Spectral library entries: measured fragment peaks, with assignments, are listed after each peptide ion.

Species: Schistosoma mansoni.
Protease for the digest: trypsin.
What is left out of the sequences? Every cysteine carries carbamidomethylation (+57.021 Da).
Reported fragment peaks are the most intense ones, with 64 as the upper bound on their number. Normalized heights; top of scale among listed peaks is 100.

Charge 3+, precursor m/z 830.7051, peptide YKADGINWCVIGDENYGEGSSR
173.05:2% "int(DG)"|175.12:7% "y1"|185.17:2%|187.07:1% "int(AD)"|211.11:3%|228.13:5% "int(IN)"|232.11:5% "int(CV-CO)"|244.09:5% "int(EN)"
245.08:1% "int(DE)"|260.11:3% "int(CV)"|262.15:1% "y2"|273.13:3% "int(NW-CO)"|286.14:3% "int(DGI)"|288.20:3%|292.16:4% "b2"|301.13:4% "int(NW)"
393.13:2%|406.20:22% "y4"|417.24:4%|461.16:3% "int(NWC)"|478.23:3% "b4"|485.27:1%|535.25:6% "b5"|575.24:1% "y6-NH3"
592.27:36% "y6"|620.34:3% "a6"|648.33:11% "b6"|691.37:3%|748.40:12%|755.33:23% "y7"|762.38:10% "b7"|852.34:3% "y8-NH3"
861.47:5%|869.37:28% "y8"|888.42:6%|948.45:7% "b8"|980.40:7% "y9-H2O"|981.40:6% "y9-NH3"|998.42:26% "y9"|1017.47:5%
1024.54:8%|1031.57:3%|1044.49:2%|1081.49:1%|1091.45:2% "b9-NH3"|1108.49:7% "b9"|1109.48:3%|1113.44:15% "y10"
1137.62:3%|1152.45:4% "y11-H2O"|1153.44:12% "y11-NH3"|1170.46:100% "y11"|1179.56:2% "a10"|1207.56:19% "b10"|1265.53:3% "y12-H2O"|1266.52:3% "y12-NH3"
1283.55:40% "y12"|1285.54:4%|1320.64:3% "b11"|1382.61:13% "y13"|1487.78:1%|1572.49:10%|1572.74:2%|2269.84:2%
Certainty: very high